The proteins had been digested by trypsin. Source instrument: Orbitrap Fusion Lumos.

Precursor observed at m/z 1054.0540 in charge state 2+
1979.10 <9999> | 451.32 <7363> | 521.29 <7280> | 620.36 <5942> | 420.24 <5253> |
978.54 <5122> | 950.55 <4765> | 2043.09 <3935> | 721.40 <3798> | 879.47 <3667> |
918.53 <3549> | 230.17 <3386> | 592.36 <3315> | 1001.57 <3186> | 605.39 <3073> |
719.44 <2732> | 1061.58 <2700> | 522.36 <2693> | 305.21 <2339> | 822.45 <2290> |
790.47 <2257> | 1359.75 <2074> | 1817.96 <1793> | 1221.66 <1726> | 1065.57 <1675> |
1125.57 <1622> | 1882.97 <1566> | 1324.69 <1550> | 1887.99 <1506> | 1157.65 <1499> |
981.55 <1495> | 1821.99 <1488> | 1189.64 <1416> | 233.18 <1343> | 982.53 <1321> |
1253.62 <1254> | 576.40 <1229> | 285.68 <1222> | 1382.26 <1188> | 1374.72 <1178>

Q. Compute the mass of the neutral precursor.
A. The m/z less the proton mass (1.00728), all multiplied by 2, is 2106.093 Da.

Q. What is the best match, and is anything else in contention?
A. [TMTpro]-DTVTTGVM[Oxidation]GAANM[Oxidation]AK[TMTpro]
Match confidence: 0.99
Could also be: none

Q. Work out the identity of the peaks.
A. tag ion at 305.21, b1 at 420.24, y1 at 451.32, b2 at 521.29, y2 at 522.36, a3 at 592.36, y3-CH4SO at 605.39, b3 at 620.36, y4-CH4SO at 719.44, b4 at 721.40, y5-CH4SO at 790.47, b5 at 822.45, b6 at 879.47, y7-CH4SO at 918.53, a7 at 950.55, b7 at 978.54, y7 at 982.53, b8-CH4SO at 1061.58, y8-CH4SO at 1065.57, b8 at 1125.57, b10-CH4SO at 1189.64, y10-CH4SO at 1221.66, b12-CH4SO at 1374.72

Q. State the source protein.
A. Perilipin-4 (Plin4, O88492), residues 165 to 179.

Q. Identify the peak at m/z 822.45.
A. Ion: b5. m/z: 822.45. Corresponds to the first 5 residues (DTVTT), charge 1+.

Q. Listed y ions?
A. y1, y2 and y7.